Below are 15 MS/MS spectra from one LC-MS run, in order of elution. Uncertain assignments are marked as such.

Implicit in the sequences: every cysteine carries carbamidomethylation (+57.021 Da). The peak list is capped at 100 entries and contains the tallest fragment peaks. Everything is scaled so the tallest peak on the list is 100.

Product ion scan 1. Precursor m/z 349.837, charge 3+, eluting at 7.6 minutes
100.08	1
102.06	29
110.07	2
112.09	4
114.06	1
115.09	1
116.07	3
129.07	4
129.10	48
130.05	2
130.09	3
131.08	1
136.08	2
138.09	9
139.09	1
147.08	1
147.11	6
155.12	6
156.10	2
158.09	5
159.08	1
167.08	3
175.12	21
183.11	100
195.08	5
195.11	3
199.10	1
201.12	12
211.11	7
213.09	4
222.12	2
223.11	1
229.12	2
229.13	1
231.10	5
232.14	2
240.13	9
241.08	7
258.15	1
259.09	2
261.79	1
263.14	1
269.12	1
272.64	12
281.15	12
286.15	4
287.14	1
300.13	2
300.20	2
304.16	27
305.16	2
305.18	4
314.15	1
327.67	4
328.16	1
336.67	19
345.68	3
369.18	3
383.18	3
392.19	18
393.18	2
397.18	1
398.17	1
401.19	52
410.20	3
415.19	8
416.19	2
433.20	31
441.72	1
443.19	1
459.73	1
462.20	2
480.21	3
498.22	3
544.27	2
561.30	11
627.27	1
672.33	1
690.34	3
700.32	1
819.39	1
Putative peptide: EVEEKEER
ID confidence: 99%
Other candidates: none found
Modified residues: none | Theoretical neutral mass: 1046.4880 Da | Measured neutral mass: 1046.489 Da
Peaks accounted for:
ion	m/z
y1	175.12
y2	304.16
y3	433.20
y4	561.30
y4++	281.15
y5	690.34
y5++	345.68
y6	819.39
y6++	410.20
y7++	459.73
b2	229.12
y1-NH3	158.09
y2-H2O	286.15
y2-NH3	287.14
y3-H2O	415.19
y4-NH3	544.27
y4-NH3++	272.64
y5-H2O	672.33
y5-H2O++	336.67
y6-H2O++	401.19
b2-H2O	211.11
a1	102.06
a2	201.12
internal EE-CO	231.10
internal EK-H2O	240.13
internal EE-H2O	241.08
internal EK	258.15
internal EE	259.09
imm(R-NH3)	112.09

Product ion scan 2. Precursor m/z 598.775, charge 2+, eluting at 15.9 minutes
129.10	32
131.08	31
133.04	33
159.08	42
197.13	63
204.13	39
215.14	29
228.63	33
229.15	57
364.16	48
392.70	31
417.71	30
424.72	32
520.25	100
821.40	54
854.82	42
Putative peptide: GTGCTSIGVCGK
ID confidence: 90%
Other candidates: none found
Modified residues: only the fixed ones | Theoretical neutral mass: 1195.5325 Da | Measured neutral mass: 1195.535 Da
Peaks accounted for:
ion	m/z
y2	204.13
y3	364.16
y5	520.25
y8	821.40
b2	159.08
y1-H2O	129.10
a2	131.08
imm(C(cam))	133.04

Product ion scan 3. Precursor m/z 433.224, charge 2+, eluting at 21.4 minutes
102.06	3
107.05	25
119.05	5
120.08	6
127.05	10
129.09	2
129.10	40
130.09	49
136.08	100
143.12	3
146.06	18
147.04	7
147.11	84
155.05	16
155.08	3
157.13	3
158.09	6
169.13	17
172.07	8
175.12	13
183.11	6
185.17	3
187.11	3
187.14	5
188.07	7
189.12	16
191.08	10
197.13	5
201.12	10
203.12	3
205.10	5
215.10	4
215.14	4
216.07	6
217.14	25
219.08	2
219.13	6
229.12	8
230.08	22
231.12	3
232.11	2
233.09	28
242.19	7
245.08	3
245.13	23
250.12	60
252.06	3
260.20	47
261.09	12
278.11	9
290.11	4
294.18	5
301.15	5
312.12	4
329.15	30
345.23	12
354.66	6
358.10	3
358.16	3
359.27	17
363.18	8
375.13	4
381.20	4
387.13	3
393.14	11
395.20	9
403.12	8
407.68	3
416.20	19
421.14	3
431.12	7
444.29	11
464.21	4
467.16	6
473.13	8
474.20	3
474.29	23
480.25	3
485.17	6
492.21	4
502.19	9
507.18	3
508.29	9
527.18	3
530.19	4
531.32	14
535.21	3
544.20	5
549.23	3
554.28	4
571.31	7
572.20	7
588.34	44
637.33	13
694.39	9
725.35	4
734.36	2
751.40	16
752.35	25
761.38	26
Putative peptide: NYNDVLK
ID confidence: 99%
Other candidates: none found
Modified residues: none | Theoretical neutral mass: 864.4341 Da | Measured neutral mass: 864.433 Da
Peaks accounted for:
ion	m/z
y1	147.11
y2	260.20
y3	359.27
y4	474.29
y5	588.34
y6	751.40
b2	278.11
b4	507.18
y1-H2O	129.10
y1-NH3	130.09
y2-H2O	242.19
y5-NH3	571.31
b2-NH3	261.09
b3-NH3	375.13
a2	250.12
internal NDV	329.15
internal YND	393.14
internal YNDV	492.21
imm(Y)	136.08

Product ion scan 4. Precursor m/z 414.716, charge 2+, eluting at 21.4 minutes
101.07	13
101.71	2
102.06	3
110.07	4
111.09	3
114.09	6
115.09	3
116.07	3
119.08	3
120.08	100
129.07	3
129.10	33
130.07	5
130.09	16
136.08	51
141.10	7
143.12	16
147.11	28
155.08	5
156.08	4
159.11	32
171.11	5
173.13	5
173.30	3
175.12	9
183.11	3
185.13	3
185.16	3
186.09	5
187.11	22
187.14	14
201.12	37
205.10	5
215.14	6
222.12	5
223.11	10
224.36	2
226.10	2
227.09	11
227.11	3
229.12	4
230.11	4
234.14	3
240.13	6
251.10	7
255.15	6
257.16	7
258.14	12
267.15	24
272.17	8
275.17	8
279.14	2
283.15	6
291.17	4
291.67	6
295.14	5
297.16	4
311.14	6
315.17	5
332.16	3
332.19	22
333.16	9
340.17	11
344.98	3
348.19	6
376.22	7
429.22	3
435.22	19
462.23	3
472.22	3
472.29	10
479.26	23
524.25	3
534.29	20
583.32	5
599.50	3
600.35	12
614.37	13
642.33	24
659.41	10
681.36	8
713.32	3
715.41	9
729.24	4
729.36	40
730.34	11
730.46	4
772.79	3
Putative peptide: FFTTGQK
ID confidence: 40%
Other candidates: FFVSGGSK (30%)
More than one peptide fits the precursor and some of the fragments.
Measured neutral mass: 827.417 Da
Peaks accounted for (top candidate):
ion	m/z
y1	147.11
y2	275.17
y3	332.19
y5	534.29
y6	681.36
b2	295.14
y1-H2O	129.10
y1-NH3	130.09
y2-H2O	257.16
y2-NH3	258.14
y3-NH3	315.17
a2	267.15
imm(Q)	101.07
imm(F)	120.08

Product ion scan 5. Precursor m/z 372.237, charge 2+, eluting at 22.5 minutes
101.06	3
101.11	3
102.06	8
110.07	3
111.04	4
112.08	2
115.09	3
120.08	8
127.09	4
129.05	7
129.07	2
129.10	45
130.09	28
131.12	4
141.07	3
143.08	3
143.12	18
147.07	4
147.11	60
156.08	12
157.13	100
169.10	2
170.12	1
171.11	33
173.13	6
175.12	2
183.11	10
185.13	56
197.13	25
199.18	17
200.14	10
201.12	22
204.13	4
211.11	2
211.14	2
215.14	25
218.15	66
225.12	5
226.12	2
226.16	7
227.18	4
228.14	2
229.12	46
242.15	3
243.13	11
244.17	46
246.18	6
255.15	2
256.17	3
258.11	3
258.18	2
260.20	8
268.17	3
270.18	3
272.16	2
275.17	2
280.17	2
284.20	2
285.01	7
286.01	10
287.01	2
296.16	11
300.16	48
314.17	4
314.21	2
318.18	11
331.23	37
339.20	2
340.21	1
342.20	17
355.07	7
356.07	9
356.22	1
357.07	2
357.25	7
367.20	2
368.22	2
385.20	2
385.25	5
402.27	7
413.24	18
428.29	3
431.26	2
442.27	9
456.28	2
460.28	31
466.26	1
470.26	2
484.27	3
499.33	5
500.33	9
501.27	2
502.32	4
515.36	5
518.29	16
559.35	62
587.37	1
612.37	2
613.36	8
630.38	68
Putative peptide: LAVEIAK
ID confidence: 98%
Other candidates: none found
Modified residues: none | Theoretical neutral mass: 742.4589 Da | Measured neutral mass: 742.459 Da
Peaks accounted for:
ion	m/z
y1	147.11
y2	218.15
y3	331.23
y4	460.28
y5	559.35
y5++	280.17
y6	630.38
b2	185.13
b3	284.20
b4	413.24
y1-H2O	129.10
y1-NH3	130.09
y2-H2O	200.14
y2-NH3	201.12
y3-NH3	314.21
y4-H2O	442.27
y6-H2O	612.37
y6-NH3	613.36
a2	157.13
a4	385.25
internal AV-CO	143.12
internal AV	171.11
internal VE-H2O	211.11
internal EI-CO	215.14
internal EI-H2O	225.12
internal VE	229.12
internal EI	243.13
internal EIA-H2O	296.16
internal AVE	300.16
internal EIA	314.17
internal VEI	342.20
imm(K)	101.11
imm(E)	102.06

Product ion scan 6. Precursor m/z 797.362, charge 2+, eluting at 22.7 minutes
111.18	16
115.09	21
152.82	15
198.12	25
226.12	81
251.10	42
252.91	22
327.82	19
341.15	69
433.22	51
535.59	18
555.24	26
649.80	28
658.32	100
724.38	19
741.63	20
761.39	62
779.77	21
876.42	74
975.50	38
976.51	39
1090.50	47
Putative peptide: DYPQDVDGTAVGSNR
ID confidence: 90%
Other candidates: none found
Modified residues: none | Theoretical neutral mass: 1592.7067 Da | Measured neutral mass: 1592.709 Da
Peaks accounted for:
ion	m/z
y4	433.22
y8	761.39
y9	876.42
y10	975.50
y11	1090.50
y13++	658.32
y13-NH3++	649.80
a2	251.10
internal PQ-CO	198.12
internal PQ	226.12
internal PQD	341.15
internal PQDVD	555.24
y10 13C	976.51

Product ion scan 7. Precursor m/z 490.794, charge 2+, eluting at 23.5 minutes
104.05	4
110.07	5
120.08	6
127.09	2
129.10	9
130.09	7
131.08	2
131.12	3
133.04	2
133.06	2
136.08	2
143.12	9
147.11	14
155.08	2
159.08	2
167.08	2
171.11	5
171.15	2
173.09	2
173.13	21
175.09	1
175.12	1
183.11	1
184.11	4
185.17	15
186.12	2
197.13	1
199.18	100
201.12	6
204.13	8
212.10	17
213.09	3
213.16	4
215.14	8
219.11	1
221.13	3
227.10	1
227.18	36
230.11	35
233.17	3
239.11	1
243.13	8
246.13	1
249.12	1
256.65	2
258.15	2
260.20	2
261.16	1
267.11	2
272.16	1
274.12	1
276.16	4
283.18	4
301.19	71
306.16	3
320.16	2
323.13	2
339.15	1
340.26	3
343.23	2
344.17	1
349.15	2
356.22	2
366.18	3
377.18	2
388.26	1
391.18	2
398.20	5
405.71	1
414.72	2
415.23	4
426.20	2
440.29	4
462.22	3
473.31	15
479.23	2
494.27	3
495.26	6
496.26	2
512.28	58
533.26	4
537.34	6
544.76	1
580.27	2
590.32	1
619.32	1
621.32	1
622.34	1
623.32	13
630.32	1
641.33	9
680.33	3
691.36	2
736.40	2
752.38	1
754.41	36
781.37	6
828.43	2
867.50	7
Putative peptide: IILEPNPGK
ID confidence: 99%
Other candidates: none found
Modified residues: none | Theoretical neutral mass: 979.5702 Da | Measured neutral mass: 979.573 Da
Peaks accounted for:
ion	m/z
y1	147.11
y2	204.13
y3	301.19
y4	415.23
y5	512.28
y5++	256.65
y6	641.33
y7	754.41
y8	867.50
b2	227.18
b3	340.26
y1-H2O	129.10
y1-NH3	130.09
y2-H2O	186.12
y3-H2O	283.18
y4-NH3	398.20
y5-NH3	495.26
y6-H2O	623.32
y7-H2O	736.40
a2	199.18
internal PG-CO	127.09
internal PG	155.08
internal PN-CO	184.11
internal PN	212.10
internal LE-CO	215.14
internal EP	227.10
internal LE	243.13
internal ILE	356.22
internal PNPG	366.18

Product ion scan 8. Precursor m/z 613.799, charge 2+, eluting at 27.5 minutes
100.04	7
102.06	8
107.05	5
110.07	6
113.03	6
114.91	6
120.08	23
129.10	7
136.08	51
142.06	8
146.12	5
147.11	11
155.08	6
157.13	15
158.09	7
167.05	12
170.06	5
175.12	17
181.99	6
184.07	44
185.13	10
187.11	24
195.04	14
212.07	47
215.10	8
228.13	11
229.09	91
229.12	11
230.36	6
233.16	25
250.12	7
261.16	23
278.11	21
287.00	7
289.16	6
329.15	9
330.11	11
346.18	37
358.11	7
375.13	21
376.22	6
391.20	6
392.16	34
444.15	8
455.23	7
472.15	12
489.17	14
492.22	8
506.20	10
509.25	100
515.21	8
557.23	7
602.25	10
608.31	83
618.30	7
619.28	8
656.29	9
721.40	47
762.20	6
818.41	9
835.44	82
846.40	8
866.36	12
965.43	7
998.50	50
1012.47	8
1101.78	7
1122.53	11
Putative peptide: NNYNLVYGGGR
ID confidence: 99%
Other candidates: none found
Modified residues: none | Theoretical neutral mass: 1225.5840 Da | Measured neutral mass: 1225.583 Da
Peaks accounted for:
ion	m/z
y1	175.12
y3	289.16
y4	346.18
y5	509.25
y6	608.31
y7	721.40
y8	835.44
y9	998.50
b2	229.09
b3	392.16
b4	506.20
b5	619.28
y1-NH3	158.09
y4-NH3	329.15
y5-NH3	492.22
y8-NH3	818.41
b2-NH3	212.07
b3-NH3	375.13
b4-NH3	489.17
b5-NH3	602.25
internal NL	228.13
internal NY-CO	250.12
internal NY	278.11
internal YNL	391.20
imm(Y)	136.08

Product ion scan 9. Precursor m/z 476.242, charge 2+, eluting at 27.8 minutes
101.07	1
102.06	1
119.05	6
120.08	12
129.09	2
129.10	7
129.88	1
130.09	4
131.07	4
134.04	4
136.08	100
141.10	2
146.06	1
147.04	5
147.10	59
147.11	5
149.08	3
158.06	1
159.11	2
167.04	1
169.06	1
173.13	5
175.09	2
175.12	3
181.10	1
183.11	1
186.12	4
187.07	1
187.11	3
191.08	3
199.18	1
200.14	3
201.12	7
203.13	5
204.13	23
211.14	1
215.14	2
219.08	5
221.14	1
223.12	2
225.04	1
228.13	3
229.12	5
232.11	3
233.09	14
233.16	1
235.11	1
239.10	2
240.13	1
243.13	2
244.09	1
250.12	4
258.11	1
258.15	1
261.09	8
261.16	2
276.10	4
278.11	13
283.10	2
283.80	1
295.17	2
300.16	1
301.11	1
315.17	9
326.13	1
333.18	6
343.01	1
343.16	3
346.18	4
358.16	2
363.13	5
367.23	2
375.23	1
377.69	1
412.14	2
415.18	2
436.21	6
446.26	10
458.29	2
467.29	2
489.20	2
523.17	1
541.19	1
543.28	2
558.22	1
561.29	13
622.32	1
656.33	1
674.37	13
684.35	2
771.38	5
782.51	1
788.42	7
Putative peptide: YNIDLEGK
ID confidence: 99%
Other candidates: none found
Modified residues: none | Theoretical neutral mass: 950.4709 Da | Measured neutral mass: 950.469 Da
Peaks accounted for:
ion	m/z
y1	147.11
y2	204.13
y3	333.18
y4	446.26
y5	561.29
y6	674.37
y7	788.42
b2	278.11
y1-H2O	129.10
y1-NH3	130.09
y2-H2O	186.12
y2-NH3	187.11
y3-H2O	315.17
y5-H2O	543.28
y7-NH3	771.38
b2-NH3	261.09
b4-NH3	489.20
a2	250.12
internal EG-H2O	169.06
internal EG	187.07
internal NI-CO	200.14
internal ID-CO	201.12
internal LE-CO	215.14
internal NI	228.13
internal ID	229.12
internal LE	243.13
internal NID	343.16
internal DLE	358.16
imm(E)	102.06
imm(Y)	136.08

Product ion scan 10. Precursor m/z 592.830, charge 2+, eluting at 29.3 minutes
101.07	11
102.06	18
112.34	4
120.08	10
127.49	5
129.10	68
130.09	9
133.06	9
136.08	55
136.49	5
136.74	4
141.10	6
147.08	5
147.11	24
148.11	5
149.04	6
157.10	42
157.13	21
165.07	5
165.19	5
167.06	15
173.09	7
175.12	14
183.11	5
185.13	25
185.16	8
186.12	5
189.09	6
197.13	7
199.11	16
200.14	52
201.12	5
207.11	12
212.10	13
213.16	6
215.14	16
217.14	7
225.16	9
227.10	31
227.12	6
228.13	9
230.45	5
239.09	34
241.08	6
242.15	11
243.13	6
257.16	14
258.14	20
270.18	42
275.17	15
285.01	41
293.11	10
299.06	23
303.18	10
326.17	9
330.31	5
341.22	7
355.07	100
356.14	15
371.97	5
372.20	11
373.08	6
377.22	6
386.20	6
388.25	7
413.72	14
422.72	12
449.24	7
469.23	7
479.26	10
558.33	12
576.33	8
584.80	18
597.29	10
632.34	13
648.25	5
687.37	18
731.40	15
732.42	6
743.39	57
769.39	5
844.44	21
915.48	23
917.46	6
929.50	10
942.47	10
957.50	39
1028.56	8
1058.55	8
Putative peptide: GVLATPEELQK
ID confidence: 99%
Other candidates: none found
Modified residues: none | Theoretical neutral mass: 1183.6449 Da | Measured neutral mass: 1183.645 Da
Peaks accounted for:
ion	m/z
y1	147.11
y2	275.17
y3	388.25
y6	743.39
y6++	372.20
y7	844.44
y7++	422.72
y8	915.48
y9	1028.56
b2	157.10
b3	270.18
b4	341.22
y1-NH3	130.09
y2-H2O	257.16
y2-NH3	258.14
y7-H2O++	413.72
y8-H2O++	449.24
a2	129.10
internal PEE	356.14
internal PEEL	469.23
internal PEELQ	597.29
imm(Q)	101.07
imm(E)	102.06
y1 13C	148.11

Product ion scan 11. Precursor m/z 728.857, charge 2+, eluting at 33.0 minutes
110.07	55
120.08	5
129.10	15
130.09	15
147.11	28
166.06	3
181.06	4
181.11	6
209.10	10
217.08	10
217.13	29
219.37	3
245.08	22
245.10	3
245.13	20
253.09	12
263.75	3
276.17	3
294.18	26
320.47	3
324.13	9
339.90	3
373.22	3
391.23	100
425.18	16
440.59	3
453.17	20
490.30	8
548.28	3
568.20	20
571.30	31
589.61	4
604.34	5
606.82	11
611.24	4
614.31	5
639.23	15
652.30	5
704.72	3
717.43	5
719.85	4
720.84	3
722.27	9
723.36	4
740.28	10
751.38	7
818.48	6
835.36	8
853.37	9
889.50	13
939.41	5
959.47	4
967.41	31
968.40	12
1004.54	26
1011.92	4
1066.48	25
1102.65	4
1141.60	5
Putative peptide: DEAHDATLNVPFK
ID confidence: 99%
Other candidates: none found
Modified residues: none | Theoretical neutral mass: 1455.6994 Da | Measured neutral mass: 1455.699 Da
Peaks accounted for:
ion	m/z
y1	147.11
y2	294.18
y3	391.23
y4	490.30
y5	604.34
y6	717.43
y7	818.48
y8	889.50
y9	1004.54
y10	1141.60
y10++	571.30
y11++	606.82
b2	245.08
b4	453.17
b5	568.20
b6	639.23
b7	740.28
b8	853.37
b9	967.41
b10	1066.48
y1-H2O	129.10
y1-NH3	130.09
y2-H2O	276.17
y3-H2O	373.22
b7-H2O	722.27
b8-H2O	835.36
a2	217.08
a4	425.18
a6	611.24
parent-H2O++	719.85
internal AH-CO	181.11
internal AH	209.10
internal PF-CO	217.13
internal PF	245.13
internal HD	253.09
internal AHD	324.13
imm(H)	110.07
imm(F)	120.08

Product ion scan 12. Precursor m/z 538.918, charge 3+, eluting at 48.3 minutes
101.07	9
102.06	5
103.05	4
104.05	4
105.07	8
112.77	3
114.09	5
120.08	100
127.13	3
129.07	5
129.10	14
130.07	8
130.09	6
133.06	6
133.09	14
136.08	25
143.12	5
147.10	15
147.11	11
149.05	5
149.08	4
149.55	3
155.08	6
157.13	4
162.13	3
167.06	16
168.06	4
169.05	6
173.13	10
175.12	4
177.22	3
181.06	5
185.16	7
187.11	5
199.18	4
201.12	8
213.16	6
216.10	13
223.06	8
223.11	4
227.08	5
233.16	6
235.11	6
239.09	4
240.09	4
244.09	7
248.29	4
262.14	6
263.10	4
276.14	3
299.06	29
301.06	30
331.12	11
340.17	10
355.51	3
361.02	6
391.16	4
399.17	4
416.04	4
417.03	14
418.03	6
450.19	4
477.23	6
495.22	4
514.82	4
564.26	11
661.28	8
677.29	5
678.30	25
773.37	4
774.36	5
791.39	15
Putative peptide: SQDFQAFLNSSQDK
ID confidence: 99%
Other candidates: none found
Modified residues: none | Theoretical neutral mass: 1613.7322 Da | Measured neutral mass: 1613.732 Da
Peaks accounted for:
ion	m/z
y1	147.11
y2	262.14
y4	477.23
y5	564.26
y6	678.30
y7	791.39
b2	216.10
b3	331.12
b6	677.29
y1-H2O	129.10
y1-NH3	130.09
y6-NH3	661.28
y7-NH3	774.36
internal QDF	391.16
imm(Q)	101.07
imm(F)	120.08

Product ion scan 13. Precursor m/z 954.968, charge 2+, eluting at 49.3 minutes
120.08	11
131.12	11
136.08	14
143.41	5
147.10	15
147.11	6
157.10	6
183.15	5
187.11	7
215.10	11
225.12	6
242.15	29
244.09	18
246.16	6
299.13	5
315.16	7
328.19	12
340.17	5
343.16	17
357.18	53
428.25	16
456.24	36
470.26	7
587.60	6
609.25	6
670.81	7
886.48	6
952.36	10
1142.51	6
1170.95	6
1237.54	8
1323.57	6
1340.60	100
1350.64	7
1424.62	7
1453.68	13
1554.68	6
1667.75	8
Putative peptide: IQDVLPTMYNSEEIEK
ID confidence: 90%
Other candidates: none found
Modified residues: none | Theoretical neutral mass: 1907.9186 Da | Measured neutral mass: 1907.921 Da
Peaks accounted for:
ion	m/z
y1	147.11
y9	1142.51
y11	1340.60
y11++	670.81
y12	1453.68
b2	242.15
b3	357.18
b4	456.24
y11-NH3	1323.57
b2-NH3	225.12
a4	428.25
internal DV-CO	187.11
internal DV	215.10
internal QD	244.09
internal DVL	328.19
internal QDV	343.16
imm(Y)	136.08

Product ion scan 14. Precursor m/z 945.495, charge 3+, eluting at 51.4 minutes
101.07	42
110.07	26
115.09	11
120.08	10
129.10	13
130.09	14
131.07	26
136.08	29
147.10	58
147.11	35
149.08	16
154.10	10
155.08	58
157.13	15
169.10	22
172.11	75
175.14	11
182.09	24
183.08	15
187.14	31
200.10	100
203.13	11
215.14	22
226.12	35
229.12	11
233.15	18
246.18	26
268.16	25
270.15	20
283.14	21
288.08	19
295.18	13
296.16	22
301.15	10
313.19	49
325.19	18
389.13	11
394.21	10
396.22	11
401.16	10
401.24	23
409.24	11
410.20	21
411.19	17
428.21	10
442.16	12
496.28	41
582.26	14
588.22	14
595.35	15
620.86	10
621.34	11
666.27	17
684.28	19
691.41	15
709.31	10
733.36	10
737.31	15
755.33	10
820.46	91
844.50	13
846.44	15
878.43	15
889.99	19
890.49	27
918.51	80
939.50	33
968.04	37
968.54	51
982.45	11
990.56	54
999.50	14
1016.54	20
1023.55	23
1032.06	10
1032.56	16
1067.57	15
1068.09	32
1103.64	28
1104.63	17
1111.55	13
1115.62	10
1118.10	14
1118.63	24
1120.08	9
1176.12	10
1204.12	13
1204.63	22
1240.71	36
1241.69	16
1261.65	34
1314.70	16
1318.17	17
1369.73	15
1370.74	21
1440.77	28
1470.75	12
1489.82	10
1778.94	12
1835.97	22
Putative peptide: QAIDGDTAQVGPQIAEHLGLPQVSYVK
ID confidence: 99%
Other candidates: none found
Modified residues: none | Theoretical neutral mass: 2833.4610 Da | Measured neutral mass: 2833.463 Da
Peaks accounted for:
ion	m/z
y1	147.11
y2	246.18
y3	409.24
y4	496.28
y5	595.35
y7	820.46
y9	990.56
y10	1103.64
y11	1240.71
y11++	620.86
y12	1369.73
y13	1440.77
y16++	889.99
y17	1835.97
y17++	918.51
y18++	968.04
y19++	1032.06
y20++	1067.57
y21++	1118.10
y23++	1204.12
y24++	1261.65
y25++	1318.17
b2	200.10
b3	313.19
b4	428.21
y1-H2O	129.10
y1-NH3	130.09
y19-NH3++	1023.55
b2-H2O	182.09
b2-NH3	183.08
b3-H2O	295.18
b3-NH3	296.16
b4-H2O	410.20
b4-NH3	411.19
b6-H2O	582.26
b7-NH3	684.28
b8-NH3	755.33
b10-NH3	982.45
b20-NH3++	999.50
b22-H2O++	1111.55
b24-H2O++	1204.63
a1	101.07
a2	172.11
parent-H2O+++	939.50
internal GP	155.08
internal PQ	226.12
internal ID	229.12
internal GLP	268.16
internal GPQ	283.14
internal DGD	288.08
internal TAQ	301.15
internal PQV	325.19
internal DGDT	389.13
internal GPQI	396.22
internal IDGD	401.16
imm(H)	110.07
imm(Y)	136.08
y16++ 13C	890.49
y18++ 13C	968.54
y19++ 13C	1032.56
y12 13C	1370.74

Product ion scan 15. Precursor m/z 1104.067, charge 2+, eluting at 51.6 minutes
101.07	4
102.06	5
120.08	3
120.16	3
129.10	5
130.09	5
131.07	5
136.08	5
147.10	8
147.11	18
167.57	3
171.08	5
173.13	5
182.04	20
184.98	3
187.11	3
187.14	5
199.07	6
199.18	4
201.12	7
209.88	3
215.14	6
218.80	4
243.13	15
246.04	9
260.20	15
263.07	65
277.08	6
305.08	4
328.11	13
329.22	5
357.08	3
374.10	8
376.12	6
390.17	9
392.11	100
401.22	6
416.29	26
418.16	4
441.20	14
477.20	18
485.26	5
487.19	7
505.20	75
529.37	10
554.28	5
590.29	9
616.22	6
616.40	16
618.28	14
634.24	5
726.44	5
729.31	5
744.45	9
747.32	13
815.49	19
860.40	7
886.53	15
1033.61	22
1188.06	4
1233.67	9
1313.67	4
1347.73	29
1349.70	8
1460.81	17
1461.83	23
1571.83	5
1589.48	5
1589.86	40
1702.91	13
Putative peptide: DM[Oxidation]ELIELNEAFAAQSLGVIK
ID confidence: 99%
Other candidates: none found
Modified residues: oxidation on M2 | Theoretical neutral mass: 2206.1191 Da | Measured neutral mass: 2206.119 Da
Peaks accounted for:
ion	m/z
y1	147.11
y2	260.20
y4	416.29
y5	529.37
y6	616.40
y7	744.45
y8	815.49
y9	886.53
y10	1033.61
y12	1233.67
y13	1347.73
y14	1460.81
y15	1589.86
y16	1702.91
b2	263.07
b3	392.11
b4	505.20
b5	618.28
b6	747.32
b7	860.40
y1-H2O	129.10
y1-NH3	130.09
y15-H2O	1571.83
b2-CH4SO	199.07
b3-CH4SO	328.11
b3-H2O	374.10
b4-CH4SO	441.20
b4-H2O	487.19
b5-CH4SO	554.28
b6-H2O	729.31
a4	477.20
a5	590.29
internal SL-CO	173.13
internal SL	201.12
internal EL-CO	215.14
internal EL	243.13
internal M[Oxidation]E	277.08
internal ELIE	485.26
imm(Q)	101.07
imm(E)	102.06
imm(F)	120.08

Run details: Enzymatic digestion was performed using trypsin. Run on Q Exactive HF, fragmented with HCD.